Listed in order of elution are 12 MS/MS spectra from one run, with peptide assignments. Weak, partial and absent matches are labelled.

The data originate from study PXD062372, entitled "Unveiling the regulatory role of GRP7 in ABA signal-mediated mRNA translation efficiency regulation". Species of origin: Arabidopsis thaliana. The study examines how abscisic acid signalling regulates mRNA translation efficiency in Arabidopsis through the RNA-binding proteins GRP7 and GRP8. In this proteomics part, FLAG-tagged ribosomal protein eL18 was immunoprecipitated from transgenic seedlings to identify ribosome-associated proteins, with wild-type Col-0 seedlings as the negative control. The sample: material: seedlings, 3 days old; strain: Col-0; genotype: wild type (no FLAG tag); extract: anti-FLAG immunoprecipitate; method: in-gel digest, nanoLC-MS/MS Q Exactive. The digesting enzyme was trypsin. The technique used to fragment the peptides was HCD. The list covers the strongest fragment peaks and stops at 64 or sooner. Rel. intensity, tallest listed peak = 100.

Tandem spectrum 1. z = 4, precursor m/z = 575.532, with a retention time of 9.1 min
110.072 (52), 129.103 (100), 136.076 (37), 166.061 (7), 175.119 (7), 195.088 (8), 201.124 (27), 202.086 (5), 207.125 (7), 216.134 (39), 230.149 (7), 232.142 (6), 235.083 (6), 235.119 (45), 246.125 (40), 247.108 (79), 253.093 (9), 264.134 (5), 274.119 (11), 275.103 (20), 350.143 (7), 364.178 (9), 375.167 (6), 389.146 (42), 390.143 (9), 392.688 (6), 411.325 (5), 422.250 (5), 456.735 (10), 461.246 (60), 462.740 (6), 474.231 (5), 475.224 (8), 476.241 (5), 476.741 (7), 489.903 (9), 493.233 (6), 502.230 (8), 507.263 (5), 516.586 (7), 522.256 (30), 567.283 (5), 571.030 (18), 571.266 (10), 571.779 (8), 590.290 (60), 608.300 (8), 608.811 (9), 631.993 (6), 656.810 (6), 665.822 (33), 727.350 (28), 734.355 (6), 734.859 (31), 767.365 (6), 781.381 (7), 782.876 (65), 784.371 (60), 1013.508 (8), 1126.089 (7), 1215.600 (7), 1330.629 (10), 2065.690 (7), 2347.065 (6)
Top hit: QYDISKPHDTTTKGHETQGR
Confidence: very high
Modified residues: none
Monoisotopic mass: 2298.0989 Da
Share of listed intensity explained: 65%
Assignments:
110.072 H immonium
136.076 Y immonium
175.119 y1
195.088 GH internal
201.124 IS internal
207.125 PH-CO internal
216.134 SK internal
230.149 TK internal
232.142 y2
235.119 PH internal
253.093 HD internal
264.134 a2
274.119 b2-H2O
275.103 b2-NH3
364.178 y6^2
389.146 b3-H2O
392.688 y7^2
456.735 y8^2
461.246 y4
476.241 b8-H2O^2
489.903 y13^3
502.230 b4-H2O
507.263 y9^2
522.256 y14^3
571.030 precursor-H2O^4
590.290 y5
656.810 y12-H2O^2
665.822 y12^2
727.350 y6
734.355 y13^2
782.876 y14^2
784.371 y7
1013.508 y9
1215.600 y11
1330.629 y12

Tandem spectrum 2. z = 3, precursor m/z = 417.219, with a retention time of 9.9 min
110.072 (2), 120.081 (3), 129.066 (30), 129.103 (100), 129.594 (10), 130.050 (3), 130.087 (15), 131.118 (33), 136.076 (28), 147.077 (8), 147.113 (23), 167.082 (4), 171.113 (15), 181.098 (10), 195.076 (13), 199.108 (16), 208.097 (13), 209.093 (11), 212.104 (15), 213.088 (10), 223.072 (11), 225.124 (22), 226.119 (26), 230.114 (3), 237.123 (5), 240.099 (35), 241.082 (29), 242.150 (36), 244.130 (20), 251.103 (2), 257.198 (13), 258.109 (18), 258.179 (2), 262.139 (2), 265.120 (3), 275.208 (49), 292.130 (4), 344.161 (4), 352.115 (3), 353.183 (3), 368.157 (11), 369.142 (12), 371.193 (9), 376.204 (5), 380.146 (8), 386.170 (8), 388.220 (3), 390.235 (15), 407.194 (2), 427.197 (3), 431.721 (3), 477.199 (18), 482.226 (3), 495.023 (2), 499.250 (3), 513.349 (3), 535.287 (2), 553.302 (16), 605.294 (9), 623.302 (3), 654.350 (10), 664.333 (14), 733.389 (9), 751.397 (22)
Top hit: LQEQPTYDKK
Confidence: very high
Modified residues: none
Monoisotopic mass: 1248.6350 Da
Share of listed intensity explained: 54%
Assignments:
129.103 y1-H2O
129.594 y2-NH3^2
130.087 y1-NH3
136.076 Y immonium
147.113 y1
225.124 b2-NH3
242.150 b2
257.198 y2-H2O
258.179 y2-NH3
275.208 y2
353.183 b3-H2O
368.157 QEQ-H2O internal
371.193 b3
376.204 y6^2
380.146 TYD internal
386.170 QEQ internal
390.235 y3
407.194 YDK internal
431.721 y7-NH3^2
477.199 PTYD internal
482.226 b4-NH3
499.250 b4
535.287 y4-H2O
553.302 y4
605.294 PTYDK internal
654.350 y5
733.389 y6-H2O
751.397 y6

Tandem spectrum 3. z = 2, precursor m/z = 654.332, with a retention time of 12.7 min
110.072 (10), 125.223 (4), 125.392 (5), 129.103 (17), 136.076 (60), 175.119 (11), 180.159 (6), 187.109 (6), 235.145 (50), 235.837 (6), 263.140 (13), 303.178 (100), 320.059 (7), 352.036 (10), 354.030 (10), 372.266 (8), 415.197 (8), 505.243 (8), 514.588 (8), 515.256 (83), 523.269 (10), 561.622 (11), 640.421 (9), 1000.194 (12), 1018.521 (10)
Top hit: YVSSIKDPDQR
Confidence: moderate
Assignments:
136.076 Y immonium
175.119 y1
187.109 VS internal
235.145 a2
263.140 b2
303.178 y2
515.256 y4
523.269 y9^2

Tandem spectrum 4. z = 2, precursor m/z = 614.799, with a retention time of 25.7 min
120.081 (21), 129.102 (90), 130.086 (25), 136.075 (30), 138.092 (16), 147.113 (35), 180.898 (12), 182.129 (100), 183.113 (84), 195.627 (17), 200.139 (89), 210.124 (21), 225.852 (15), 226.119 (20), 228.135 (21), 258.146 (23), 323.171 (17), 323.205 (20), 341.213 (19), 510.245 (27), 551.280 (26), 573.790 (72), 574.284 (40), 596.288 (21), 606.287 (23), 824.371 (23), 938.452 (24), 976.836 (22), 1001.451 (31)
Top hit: not identified

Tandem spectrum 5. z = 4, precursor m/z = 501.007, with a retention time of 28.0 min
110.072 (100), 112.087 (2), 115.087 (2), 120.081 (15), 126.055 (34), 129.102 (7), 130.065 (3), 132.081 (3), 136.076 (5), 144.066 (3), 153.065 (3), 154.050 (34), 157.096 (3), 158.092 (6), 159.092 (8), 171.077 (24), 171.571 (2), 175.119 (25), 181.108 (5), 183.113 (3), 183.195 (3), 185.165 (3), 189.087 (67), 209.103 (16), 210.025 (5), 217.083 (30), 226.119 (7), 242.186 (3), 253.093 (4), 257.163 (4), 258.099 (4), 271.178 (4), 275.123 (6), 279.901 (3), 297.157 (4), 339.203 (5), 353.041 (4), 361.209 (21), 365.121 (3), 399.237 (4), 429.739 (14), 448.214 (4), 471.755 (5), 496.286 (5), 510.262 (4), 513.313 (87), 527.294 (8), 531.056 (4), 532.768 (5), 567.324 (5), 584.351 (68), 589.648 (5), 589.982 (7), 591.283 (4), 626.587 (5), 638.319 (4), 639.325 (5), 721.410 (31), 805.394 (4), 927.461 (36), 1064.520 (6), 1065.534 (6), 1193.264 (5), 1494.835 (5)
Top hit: SEAGRIEVWDHHAPQLR
Confidence: high
Modified residues: none
Monoisotopic mass: 1999.9977 Da
Share of listed intensity explained: 64%
Assignments:
110.072 H immonium
112.087 R-NH3 immonium
158.092 y1-NH3
159.092 W immonium
175.119 y1
181.108 HA-CO internal
189.087 a2
209.103 HA internal
217.083 b2
226.119 PQ internal
253.093 DH internal
257.163 y4^2
271.178 y2-NH3
275.123 HH internal
297.157 APQ internal
339.203 PQL internal
361.209 y6^2
399.237 y3-NH3
429.739 y7^2
496.286 y4-NH3
513.313 y4
567.324 y5-NH3
584.351 y5
721.410 y6

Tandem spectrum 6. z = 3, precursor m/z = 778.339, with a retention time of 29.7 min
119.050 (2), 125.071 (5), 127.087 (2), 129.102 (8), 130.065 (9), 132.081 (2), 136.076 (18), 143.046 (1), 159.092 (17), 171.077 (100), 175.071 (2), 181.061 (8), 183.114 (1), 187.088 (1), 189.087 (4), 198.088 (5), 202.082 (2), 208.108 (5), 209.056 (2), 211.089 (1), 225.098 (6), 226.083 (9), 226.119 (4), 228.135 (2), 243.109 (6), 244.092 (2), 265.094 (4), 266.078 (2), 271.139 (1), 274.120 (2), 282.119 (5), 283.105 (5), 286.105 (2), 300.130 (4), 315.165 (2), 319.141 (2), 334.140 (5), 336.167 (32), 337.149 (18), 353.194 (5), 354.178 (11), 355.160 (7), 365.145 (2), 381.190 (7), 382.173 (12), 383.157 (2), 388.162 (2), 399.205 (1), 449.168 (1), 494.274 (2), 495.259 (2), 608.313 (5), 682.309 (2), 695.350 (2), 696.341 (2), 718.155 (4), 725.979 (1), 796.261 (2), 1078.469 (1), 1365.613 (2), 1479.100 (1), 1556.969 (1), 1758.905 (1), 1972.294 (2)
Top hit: not identified

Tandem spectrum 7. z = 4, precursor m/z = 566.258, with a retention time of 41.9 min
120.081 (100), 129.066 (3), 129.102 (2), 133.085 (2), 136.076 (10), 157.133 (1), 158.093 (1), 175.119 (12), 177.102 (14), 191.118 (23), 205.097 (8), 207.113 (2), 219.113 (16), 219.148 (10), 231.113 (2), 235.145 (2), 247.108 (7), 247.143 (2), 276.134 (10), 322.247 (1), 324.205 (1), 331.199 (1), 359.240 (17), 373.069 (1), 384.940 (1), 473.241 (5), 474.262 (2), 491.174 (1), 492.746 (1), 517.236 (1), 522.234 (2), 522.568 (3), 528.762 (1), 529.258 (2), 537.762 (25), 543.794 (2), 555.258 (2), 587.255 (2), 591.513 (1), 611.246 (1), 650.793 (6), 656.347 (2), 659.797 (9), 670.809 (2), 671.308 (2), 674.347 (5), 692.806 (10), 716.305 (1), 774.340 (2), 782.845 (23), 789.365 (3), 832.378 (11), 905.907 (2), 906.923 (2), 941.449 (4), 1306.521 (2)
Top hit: QGFAFVYMEDERDAEDAIR
Confidence: high
Modified residues: none
Monoisotopic mass: 2261.0059 Da
Share of listed intensity explained: 72%
Assignments:
120.081 F immonium
136.076 Y immonium
158.093 a2
175.119 y1
177.102 GF-CO internal
191.118 FA-CO internal
205.097 GF internal
219.113 FA internal
219.148 FV-CO internal
247.143 FV internal
276.134 GFA internal
359.240 y3
473.241 y8^2
474.262 y4
528.762 y9-H2O^2
537.762 y9^2
650.793 y11-H2O^2
659.797 y11^2
674.347 y6
716.305 y12-H2O^2

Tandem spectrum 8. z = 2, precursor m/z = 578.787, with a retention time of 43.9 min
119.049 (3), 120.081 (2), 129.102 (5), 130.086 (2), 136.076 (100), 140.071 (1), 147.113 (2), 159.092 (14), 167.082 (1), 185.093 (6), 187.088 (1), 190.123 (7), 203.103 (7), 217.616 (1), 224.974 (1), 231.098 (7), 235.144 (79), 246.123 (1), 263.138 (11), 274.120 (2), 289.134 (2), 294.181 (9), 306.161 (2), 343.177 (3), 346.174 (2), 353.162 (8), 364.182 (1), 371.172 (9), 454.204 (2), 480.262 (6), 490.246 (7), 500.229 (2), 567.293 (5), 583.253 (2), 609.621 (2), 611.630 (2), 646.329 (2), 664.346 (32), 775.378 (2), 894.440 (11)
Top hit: YVTEPSWFK
Confidence: very high
Modified residues: none
Monoisotopic mass: 1155.5601 Da
Share of listed intensity explained: 90%
Assignments:
120.081 F immonium
129.102 y1-H2O
130.086 y1-NH3
136.076 Y immonium
147.113 y1
159.092 W immonium
167.082 PS-H2O internal
185.093 PS internal
203.103 TE-CO internal
231.098 TE internal
235.144 a2
246.123 SW-CO internal
263.138 b2
274.120 SW internal
294.181 y2
346.174 b3-H2O
353.162 PSW-H2O internal
364.182 b3
371.172 PSW internal
480.262 y3
567.293 y4
646.329 y5-H2O
664.346 y5
775.378 y6-H2O
894.440 y7

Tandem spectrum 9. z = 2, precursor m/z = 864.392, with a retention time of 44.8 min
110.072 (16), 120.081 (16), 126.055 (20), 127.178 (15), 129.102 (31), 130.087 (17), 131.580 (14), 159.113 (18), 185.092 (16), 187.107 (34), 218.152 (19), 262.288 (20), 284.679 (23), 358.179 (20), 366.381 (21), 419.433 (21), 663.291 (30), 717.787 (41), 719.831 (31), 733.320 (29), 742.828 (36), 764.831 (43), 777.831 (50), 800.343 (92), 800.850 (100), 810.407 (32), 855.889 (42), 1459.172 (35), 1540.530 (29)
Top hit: not identified

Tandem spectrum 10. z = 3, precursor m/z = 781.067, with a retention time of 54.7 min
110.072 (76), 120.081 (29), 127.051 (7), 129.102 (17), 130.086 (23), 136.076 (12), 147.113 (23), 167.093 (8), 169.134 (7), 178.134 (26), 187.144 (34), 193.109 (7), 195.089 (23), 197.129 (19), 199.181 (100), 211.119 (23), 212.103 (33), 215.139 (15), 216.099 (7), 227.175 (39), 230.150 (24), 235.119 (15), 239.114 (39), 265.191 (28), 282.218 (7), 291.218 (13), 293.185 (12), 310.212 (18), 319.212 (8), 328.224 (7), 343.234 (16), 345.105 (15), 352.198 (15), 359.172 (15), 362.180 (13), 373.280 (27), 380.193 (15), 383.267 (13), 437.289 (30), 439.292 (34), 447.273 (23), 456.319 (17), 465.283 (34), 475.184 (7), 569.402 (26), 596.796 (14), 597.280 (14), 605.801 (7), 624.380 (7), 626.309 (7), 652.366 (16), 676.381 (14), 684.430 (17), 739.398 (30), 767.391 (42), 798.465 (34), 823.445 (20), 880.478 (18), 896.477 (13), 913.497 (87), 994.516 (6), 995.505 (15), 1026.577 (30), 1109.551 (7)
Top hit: no confident match

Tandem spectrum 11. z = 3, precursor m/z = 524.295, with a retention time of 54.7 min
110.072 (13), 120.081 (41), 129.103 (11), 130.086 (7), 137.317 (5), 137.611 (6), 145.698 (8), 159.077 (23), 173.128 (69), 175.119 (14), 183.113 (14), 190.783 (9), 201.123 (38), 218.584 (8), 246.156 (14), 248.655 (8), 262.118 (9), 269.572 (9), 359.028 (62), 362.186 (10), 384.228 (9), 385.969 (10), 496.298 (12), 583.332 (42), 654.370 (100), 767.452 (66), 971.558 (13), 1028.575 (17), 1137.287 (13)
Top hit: ISITGAGGFIASHIAR
Confidence: very high
Modified residues: none
Monoisotopic mass: 1569.8627 Da
Share of listed intensity explained: 74%
Assignments:
110.072 H immonium
120.081 F immonium
159.077 TG internal
173.128 a2
175.119 y1
183.113 b2-H2O
201.123 b2
246.156 y2
248.655 y4^2
262.118 GGF internal
384.228 y7^2
496.298 y4
583.332 y5
654.370 y6
767.452 y7
1028.575 y10

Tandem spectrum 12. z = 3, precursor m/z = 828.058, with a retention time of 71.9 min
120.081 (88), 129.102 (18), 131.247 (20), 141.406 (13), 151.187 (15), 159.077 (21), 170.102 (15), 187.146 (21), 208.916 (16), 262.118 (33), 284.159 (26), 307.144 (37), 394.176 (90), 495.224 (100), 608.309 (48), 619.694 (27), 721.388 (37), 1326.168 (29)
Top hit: TGEDDC[Carbamidomethyl]HTALSTLFNVLLTSC[Carbamidomethyl]K
Confidence: high
Modified residues: carbamidomethylation on C6 and carbamidomethylation on C21
Monoisotopic mass: 2481.1516 Da
Share of listed intensity explained: 72%
Assignments:
120.081 F immonium
129.102 y1-H2O
159.077 b2
262.118 FN internal
307.144 y2
394.176 y3
495.224 y4
608.309 y5
721.388 y6